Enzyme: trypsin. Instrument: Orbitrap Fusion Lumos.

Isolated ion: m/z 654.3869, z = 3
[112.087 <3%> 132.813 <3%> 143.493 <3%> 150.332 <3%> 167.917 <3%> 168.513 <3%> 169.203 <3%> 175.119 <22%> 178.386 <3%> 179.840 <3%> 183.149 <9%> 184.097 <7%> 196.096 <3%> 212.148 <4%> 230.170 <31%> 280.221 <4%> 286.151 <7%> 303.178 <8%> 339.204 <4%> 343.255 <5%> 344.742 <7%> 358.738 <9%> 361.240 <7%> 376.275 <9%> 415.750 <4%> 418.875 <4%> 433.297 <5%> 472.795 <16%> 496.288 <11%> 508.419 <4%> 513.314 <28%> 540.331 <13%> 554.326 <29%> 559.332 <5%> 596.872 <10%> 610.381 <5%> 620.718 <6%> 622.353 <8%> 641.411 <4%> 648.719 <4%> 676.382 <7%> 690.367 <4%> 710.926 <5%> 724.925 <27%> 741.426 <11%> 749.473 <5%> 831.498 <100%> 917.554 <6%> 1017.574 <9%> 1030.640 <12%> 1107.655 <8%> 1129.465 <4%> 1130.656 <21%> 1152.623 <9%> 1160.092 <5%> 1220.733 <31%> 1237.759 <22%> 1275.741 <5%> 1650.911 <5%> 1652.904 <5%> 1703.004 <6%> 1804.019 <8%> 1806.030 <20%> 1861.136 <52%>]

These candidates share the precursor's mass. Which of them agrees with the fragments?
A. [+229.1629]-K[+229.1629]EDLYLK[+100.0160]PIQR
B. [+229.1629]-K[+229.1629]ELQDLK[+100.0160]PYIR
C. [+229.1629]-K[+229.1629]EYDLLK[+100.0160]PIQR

A, [+229.1629]-K[+229.1629]EDLYLK[+100.0160]PIQR.

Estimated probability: 90%
Ion assignments: 112.087: R-NH3 immonium, 175.119: y1, 230.170: whole tag, 286.151: y2-NH3, 303.178: y2, 339.204: internal PIQ, 358.738: b2++, 472.795: b4++, 496.288: y4-NH3, 513.314: y4, 554.326: b5++, 648.719: p-NH3+++, 724.925: b7++, 741.426: y5, 831.498: b3, 1017.574: y7, 1107.655: b5, 1130.656: y8, 1220.733: b6